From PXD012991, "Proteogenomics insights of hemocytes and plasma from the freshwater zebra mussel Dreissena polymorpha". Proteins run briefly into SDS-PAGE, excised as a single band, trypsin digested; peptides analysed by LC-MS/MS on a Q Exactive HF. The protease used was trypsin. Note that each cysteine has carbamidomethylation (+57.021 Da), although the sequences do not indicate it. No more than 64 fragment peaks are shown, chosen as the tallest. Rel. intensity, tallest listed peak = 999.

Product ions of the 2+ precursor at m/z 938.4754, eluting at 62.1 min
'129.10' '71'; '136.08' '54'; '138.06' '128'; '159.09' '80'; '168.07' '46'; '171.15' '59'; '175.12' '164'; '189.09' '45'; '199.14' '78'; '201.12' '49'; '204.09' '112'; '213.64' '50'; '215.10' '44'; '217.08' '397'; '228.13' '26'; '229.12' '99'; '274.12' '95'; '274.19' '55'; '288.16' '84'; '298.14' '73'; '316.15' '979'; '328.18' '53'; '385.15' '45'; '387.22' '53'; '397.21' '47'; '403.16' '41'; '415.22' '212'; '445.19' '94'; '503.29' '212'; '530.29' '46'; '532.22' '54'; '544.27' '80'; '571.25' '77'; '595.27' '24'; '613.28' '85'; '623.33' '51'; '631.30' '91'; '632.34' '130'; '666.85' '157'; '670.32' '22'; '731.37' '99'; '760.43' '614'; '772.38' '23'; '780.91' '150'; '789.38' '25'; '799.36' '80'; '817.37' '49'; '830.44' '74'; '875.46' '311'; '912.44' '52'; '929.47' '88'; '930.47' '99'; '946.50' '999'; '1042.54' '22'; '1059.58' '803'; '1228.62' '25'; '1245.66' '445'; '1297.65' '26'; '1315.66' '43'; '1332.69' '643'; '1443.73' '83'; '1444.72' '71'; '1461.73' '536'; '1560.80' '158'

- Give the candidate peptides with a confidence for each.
  TDVVESWIADKETQVR (confident)

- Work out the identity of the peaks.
  946.50 (y8), 316.15 (b3), 1059.58 (y9), 1332.69 (y11), 760.43 (y6), 1461.73 (y12), 1245.66 (y10), 217.08 (b2), 875.46 (y7), 415.22 (b4), 503.29 (y4), 175.12 (y1), 1560.80 (y13), 666.85 (y11^2), 780.91 (y13^2), 632.34 (y5), 731.37 (y12^2), 229.12 (VE internal), 274.12 (SW internal), 631.30 (b6), 929.47 (parent-18^2), 613.28 (b6-18), 288.16 (a3), 1443.73 (y12-18), 799.36 (b7-18), 544.27 (b5), 159.09 (immonium W), 199.14 (VV internal), 830.44 (y14^2), 298.14 (b3-18), 1444.72 (y12-17), 171.15 (VV-28 internal), 274.19 (y2), 328.18 (VVE internal), 387.22 (a4), 912.44 (b8-18), 623.33 (y10^2), 817.37 (b7), 201.12 (VE-28 internal), 397.21 (b4-18), 530.29 (y9^2), 189.09 (a2), 215.10 (DV internal), 1315.66 (y11-17), 228.13 (QV internal), 789.38 (a7), 1228.62 (y10-17)